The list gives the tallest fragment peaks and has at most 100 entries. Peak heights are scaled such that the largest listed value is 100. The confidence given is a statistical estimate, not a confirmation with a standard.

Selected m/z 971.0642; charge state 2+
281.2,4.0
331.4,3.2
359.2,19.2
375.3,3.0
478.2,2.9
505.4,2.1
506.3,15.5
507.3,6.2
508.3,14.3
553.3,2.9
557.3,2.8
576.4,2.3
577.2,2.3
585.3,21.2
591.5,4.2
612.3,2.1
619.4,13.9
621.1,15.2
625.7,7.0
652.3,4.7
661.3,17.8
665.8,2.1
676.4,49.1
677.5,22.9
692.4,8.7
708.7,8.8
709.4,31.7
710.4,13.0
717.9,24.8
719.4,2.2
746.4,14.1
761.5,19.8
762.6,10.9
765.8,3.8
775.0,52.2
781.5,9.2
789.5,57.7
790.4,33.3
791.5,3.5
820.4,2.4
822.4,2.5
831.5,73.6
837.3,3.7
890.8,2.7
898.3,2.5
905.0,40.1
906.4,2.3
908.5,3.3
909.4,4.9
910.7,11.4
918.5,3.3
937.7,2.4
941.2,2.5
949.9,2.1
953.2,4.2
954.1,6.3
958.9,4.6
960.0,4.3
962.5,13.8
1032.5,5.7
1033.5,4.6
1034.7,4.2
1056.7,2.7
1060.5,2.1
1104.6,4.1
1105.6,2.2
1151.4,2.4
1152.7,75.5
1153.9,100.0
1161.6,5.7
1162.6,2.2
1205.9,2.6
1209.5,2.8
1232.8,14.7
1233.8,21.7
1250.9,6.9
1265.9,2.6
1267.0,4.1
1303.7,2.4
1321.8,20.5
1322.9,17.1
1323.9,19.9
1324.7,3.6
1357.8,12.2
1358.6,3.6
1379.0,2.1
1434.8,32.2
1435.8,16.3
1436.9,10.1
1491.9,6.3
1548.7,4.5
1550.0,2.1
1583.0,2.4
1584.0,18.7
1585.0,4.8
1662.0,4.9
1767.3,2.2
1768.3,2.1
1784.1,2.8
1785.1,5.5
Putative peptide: [TMT6plex]-EFLGIPFAQPPVGALR, secure, 99%
Calculated monoisotopic mass: 1940.1087 Da
Mass error: +2.7 ppm
Explained intensity: 34%
Bonds covered: 8 of 15
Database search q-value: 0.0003
Protein: Carboxylesterase family protein (PAPYR_9605, A0ABQ8U7Z7)
Protein positions: 87-102
Organism: Paratrimastix pyriformis
Peak assignments: 612.3 (y(6)), 709.4 (y(7)), 908.5 (y(9)), 1152.7 (y(11)), 506.3 (b(2)), 619.4 (b(3)), 676.4 (b(4)), 789.5 (b(5)), 1104.6 (b(8)), 1232.8 (b(9)), 692.4 (y(7)-NH3), 820.4 (y(8)-NH3), 331.4 (a(1)), 478.2 (a(2)), 591.5 (a(3)), 761.5 (a(5)), 359.2 (b(1) or y(3)), 507.3 (b(2) isotope), 677.5 (b(4) isotope), 710.4 (y(7) isotope), 790.4 (b(5) isotope), 1105.6 (b(8) isotope)

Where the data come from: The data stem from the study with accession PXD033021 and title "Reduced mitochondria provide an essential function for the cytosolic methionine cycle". The sample under study is from Paratrimastix pyriformis. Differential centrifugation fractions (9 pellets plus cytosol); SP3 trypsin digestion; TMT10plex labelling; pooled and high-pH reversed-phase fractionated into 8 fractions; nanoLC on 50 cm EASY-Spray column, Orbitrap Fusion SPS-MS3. Digestion of the proteins employed trypsin. Note that the data were acquired on Orbitrap Fusion with CID fragmentation. MS2 resolution: low (0.5 m/z tolerance).